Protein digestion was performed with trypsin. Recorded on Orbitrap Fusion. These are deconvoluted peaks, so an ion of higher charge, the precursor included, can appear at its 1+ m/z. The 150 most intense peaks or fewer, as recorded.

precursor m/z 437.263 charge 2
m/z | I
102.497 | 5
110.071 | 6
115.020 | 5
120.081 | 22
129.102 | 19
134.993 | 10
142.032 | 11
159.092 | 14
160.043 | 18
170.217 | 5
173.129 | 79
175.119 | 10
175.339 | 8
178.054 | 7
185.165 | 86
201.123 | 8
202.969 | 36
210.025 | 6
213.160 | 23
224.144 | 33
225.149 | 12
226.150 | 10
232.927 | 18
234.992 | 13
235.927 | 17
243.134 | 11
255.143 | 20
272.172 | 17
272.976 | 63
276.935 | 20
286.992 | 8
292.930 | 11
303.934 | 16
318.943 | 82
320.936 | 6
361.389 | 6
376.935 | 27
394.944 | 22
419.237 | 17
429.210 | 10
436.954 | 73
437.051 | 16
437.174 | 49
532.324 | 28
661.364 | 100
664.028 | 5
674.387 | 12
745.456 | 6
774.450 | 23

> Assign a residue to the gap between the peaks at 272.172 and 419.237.
Gap of 147.065 observed, consistent with residue mass 147.068 for phenylalanine (F).

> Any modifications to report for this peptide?
Nope.

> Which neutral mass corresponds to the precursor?
The calculation (m/z − 1.00728) × 2 returns 872.511 Da.

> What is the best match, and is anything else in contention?
1. VLELFPR	0.99

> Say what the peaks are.
y5: 661.36
a2: 185.17
y4: 532.32
b2: 213.16
y6: 774.45
immonium F: 120.08
y2-NH3: 255.14
y3: 419.24
y2: 272.17
y1: 175.12

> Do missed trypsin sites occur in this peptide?
No missed sites.

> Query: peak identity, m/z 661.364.
m/z 661.364 is due to y5, that is, the last 5 residues (ELFPR), charge 1+.

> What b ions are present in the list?
b2.